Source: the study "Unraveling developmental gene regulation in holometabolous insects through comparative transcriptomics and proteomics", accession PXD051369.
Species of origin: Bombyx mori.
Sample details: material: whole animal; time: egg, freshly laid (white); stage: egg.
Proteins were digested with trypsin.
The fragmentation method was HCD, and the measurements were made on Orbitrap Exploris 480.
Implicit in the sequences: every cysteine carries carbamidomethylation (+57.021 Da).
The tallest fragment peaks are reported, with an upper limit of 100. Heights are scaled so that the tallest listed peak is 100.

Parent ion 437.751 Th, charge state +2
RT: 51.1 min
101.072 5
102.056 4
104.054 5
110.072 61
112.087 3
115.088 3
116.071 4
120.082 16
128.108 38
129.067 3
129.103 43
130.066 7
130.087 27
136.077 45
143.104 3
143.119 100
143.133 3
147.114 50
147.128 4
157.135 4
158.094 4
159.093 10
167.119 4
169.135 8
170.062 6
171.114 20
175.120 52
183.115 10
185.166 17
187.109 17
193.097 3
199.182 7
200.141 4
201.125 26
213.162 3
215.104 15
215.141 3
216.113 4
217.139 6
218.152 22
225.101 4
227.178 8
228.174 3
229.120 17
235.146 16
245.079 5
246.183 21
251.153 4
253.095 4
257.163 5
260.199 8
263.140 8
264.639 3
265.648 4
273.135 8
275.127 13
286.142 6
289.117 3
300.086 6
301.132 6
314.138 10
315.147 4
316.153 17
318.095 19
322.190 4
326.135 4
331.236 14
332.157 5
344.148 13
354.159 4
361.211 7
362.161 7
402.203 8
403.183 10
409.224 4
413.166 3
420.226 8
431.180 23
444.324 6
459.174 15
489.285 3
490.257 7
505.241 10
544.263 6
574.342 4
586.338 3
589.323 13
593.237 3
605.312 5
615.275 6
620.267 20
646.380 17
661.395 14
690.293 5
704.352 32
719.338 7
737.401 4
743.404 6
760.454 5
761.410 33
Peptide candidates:
1) IDSDIIAK | 0.99
Modifications: none; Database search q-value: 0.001; Protein match: RRM domain-containing protein (692785, A0A8R2GAW2); Species: Bombyx mori; Neutral mass: 873.487 Da
Marked peaks: 147.114 y1, 218.152 y2, 331.236 y3, 444.324 y4, 646.380 y6, 761.410 y7, 229.120 b2, 316.153 b3, 431.180 b4, 544.263 b5, 129.103 y1-H2O, 130.087 y1-NH3, 200.141 y2-H2O, 743.404 y7-H2O, 413.166 b4-H2O, 201.125 a2, 403.183 a4, 300.086 internal-DSD-H2O, 318.095 internal-DSD